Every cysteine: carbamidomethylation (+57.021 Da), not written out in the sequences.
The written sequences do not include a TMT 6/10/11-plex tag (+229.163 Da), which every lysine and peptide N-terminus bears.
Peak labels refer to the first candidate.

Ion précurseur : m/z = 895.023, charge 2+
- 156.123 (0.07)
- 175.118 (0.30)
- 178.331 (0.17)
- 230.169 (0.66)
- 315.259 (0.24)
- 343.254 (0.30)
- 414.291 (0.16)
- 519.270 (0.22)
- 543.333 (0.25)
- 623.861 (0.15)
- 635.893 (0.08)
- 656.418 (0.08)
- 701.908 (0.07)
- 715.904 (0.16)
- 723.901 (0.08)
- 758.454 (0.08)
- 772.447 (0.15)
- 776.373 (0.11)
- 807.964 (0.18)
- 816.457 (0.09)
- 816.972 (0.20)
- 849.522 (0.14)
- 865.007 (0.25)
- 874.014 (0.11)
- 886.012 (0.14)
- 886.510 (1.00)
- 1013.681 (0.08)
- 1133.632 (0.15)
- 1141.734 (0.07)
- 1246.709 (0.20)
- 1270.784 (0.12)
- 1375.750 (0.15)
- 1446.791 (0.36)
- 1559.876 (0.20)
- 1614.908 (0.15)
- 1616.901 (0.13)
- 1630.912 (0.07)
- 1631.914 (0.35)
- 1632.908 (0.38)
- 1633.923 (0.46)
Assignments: y1 +R = 175.118, y4 +CLA = 519.270, y6 +QE = 776.373, y7 +K = 1133.632, y8 +L = 1246.709, y8 2+ = 623.861, y9 +E = 1375.750, y10 +A = 1446.791, y10 2+ = 723.901, b1 +L = 343.254, b2 +A = 414.291, b3 +E = 543.333, b4 +L = 656.418, b5 +K = 1013.681, b6 +Q = 1141.734, b7 +E = 1270.784, b7 2+ = 635.893, b8 2+ +C = 715.904, b9 2+ +L = 772.447, b10 +A = 1614.908, b10 2+ = 807.964, a1 = 315.259, prec-H2O 2+ = 886.012, prec-NH3 2+ = 886.510, cleaved tag = 230.169
ID: LAELKQECLAR (99%)
PTMs: only the fixed ones
Formula: C72[13C]8H139N19[15N]2O22S
Calculated mass: 1788.0333 Da
Cleavages seen: 10 of 10
Species: Homo sapiens
Residues the ladder does not order: none

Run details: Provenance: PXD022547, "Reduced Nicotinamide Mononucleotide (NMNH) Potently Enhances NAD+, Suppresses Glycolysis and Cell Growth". The sample was prepared from Homo sapiens. Conditions of this sample: material: cultured cells. Enzymatic digestion was performed using trypsin. Mass spectrometer: Orbitrap Fusion Lumos. Fragmentation method: HCD.